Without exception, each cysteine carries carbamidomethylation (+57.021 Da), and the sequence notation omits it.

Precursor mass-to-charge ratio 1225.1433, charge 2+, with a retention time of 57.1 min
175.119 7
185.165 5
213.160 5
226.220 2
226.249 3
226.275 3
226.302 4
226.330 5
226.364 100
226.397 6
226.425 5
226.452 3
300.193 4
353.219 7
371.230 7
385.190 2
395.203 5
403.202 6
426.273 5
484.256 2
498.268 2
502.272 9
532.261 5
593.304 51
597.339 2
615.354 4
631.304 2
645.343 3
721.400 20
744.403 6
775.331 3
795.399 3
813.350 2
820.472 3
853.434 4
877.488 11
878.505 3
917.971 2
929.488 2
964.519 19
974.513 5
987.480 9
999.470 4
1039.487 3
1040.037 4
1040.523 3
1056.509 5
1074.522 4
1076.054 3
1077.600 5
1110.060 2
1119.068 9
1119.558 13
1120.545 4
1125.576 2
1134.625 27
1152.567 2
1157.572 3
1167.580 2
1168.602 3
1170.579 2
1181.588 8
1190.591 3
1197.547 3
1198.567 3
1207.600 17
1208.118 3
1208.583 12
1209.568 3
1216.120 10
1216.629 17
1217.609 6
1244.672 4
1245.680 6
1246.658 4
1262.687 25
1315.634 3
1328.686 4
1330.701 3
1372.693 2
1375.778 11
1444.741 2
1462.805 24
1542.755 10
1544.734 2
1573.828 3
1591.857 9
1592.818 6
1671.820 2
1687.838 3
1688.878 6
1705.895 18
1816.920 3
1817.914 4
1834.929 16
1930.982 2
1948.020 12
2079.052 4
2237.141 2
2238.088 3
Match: IVSAMLENESIQGLSGVKPTGYR (confidence 99%)
PTMs: none; Elemental formula: C106H177N29O35S; Backbone bonds with an ion: 20 of 22; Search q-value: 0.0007; Protein match: Unconventional myosin-Vb (MYO5B, Q9ULV0); Residues: 1617-1639; Stretches of unproven order: P19-T20, G21-Y22
Explained peaks:
y_1	175.119
a_2	185.165
b_2	213.160
b_3	300.193
b_4-H2O	353.219
b_4	371.230
y_3	395.203
internal SAML	403.202
internal VKPT	426.273
b_5-H2O	484.256
b_5	502.272
y_5	593.304
b_6-H2O	597.339
b_6	615.354
y_6	721.400
b_7	744.403
y_7	820.472
y_16++	853.434
y_8	877.488
y_17++	917.971
y_9	964.519
y_18++	974.513
b_9	987.480
y_19++	1040.037
b_10-H2O	1056.509
b_10	1074.522
y_10	1077.600
y_21-H2O++	1110.060
y_21++	1119.068
y_11	1134.625
y_22++	1168.602
b_11-NH3	1170.579
p-H2O++	1216.120
p-NH3++	1216.629
y_12-H2O	1244.672
y_12-NH3	1245.680
y_12	1262.687
b_13	1372.693
y_13	1375.778
y_14	1462.805
y_15-H2O	1573.828
y_15	1591.857
y_16-NH3	1688.878
y_16	1705.895
y_17-H2O	1816.920
y_17-NH3	1817.914
y_17	1834.929
y_18-NH3	1930.982
y_18	1948.020
y_19	2079.052
y_21	2237.141

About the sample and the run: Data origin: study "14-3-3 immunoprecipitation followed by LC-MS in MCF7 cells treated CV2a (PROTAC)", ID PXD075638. Organism of origin: Homo sapiens. The sample: strain: MCF7; material: cells; extract: pan-14-3-3 immunoprecipitation. The sample was digested using trypsin. MS2 spectra: HCD, acquired on Orbitrap Exploris 480.